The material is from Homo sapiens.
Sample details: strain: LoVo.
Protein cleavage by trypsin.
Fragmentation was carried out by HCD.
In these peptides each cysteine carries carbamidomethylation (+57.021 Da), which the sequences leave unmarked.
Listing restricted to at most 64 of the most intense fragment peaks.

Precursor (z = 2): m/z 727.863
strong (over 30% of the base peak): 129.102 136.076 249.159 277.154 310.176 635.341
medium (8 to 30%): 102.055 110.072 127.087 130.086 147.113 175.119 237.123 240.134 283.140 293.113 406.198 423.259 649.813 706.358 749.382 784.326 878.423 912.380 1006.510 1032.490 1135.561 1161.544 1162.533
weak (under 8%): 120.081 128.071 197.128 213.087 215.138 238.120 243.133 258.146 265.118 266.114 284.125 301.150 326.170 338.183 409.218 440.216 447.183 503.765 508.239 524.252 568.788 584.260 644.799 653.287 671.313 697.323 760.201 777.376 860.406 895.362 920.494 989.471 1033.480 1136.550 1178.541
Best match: (carb)-LYEKENPDIYK 99%
Modifications: carbamylation on the N-terminus; Molecular formula: C66H99N15O22; Monoisotopic mass: 1453.7089 Da; Bond coverage: 9 of 10; From protein: WW domain-binding protein 11 (WBP11, Q9Y2W2); Position in protein: 95-105; Measured neutral mass: 1453.711 Da
What each peak is:
m/z 147.11: y1
m/z 310.18: y2
m/z 423.26: y3
m/z 635.34: y5
m/z 749.38: y6
m/z 878.42: y7
m/z 1006.51: y8
m/z 503.77: y8++
m/z 1135.56: y9
m/z 649.81: y10++
m/z 130.09: y1-NH3
m/z 860.41: y7-H2O
m/z 129.10: a1
m/z 213.09: int PD
m/z 240.13: int EK-H2O
m/z 249.16: int IY-CO
m/z 258.15: int EK
m/z 265.12: int YE-CO
m/z 277.15: int IY
m/z 293.11: int YE
m/z 326.17: int PDI
m/z 440.22: int NPDI
m/z 102.06: Imm-E
m/z 136.08: Imm-Y